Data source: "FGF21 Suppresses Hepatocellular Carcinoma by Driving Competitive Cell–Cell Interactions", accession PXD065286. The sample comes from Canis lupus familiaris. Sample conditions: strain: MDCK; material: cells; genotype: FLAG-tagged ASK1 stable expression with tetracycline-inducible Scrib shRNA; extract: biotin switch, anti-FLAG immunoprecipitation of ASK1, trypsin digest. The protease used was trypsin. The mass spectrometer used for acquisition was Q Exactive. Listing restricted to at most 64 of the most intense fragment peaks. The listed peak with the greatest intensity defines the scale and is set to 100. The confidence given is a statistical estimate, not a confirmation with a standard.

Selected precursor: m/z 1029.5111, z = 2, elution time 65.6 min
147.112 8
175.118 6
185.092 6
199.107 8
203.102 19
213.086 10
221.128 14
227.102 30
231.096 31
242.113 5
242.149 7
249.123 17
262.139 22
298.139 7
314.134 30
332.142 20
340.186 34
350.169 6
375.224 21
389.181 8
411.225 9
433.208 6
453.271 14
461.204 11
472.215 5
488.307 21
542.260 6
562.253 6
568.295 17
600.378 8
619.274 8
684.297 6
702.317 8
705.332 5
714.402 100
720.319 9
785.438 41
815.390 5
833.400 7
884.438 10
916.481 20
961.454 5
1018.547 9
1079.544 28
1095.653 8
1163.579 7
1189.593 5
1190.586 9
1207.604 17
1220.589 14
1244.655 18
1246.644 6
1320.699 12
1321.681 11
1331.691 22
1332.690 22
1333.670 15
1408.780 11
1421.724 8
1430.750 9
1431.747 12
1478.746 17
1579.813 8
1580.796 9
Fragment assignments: 147.112 y1 +K; 262.139 y2 +D; 375.224 y3 +I; 488.307 y4 +I; 714.402 y6 +PE; 785.438 y7 +A; 916.481 y8 +M; 1079.544 y9 +Y; 1207.604 y10 +Q; 1320.699 y11 +L; 1421.724 y12 +T; 1478.746 y13 +G; 1579.813 y14 +T; 231.096 b2 +TE; 332.142 b3 +T; 1189.593 y10-H2O; 1190.586 y10-NH3; 213.086 b2-H2O; 314.134 b3-H2O; 461.204 b4-H2O; 562.253 b5-H2O; 619.274 b6-H2O; 720.319 b7-H2O; 833.400 b8-H2O; 961.454 b9-H2O; 203.102 a2; 199.107 internal PE-CO; 221.128 internal TF-CO; 227.102 internal PE; 242.149 internal LQ; 249.123 internal TF; 298.139 internal APE; 340.186 internal PEI; 350.169 internal TFT; 411.225 internal APEI; 453.271 internal PEII; 568.295 internal PEIID
Candidate: TETFTGTLQYMAPEIIDK (99%)
Modifications: none | Elemental formula: C92H144N20O31S | Monoisotopic mass: 2057.0027 Da | Precursor mass error: +2.4 ppm | Intensity explained: 72% | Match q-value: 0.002 | Organism: Canis lupus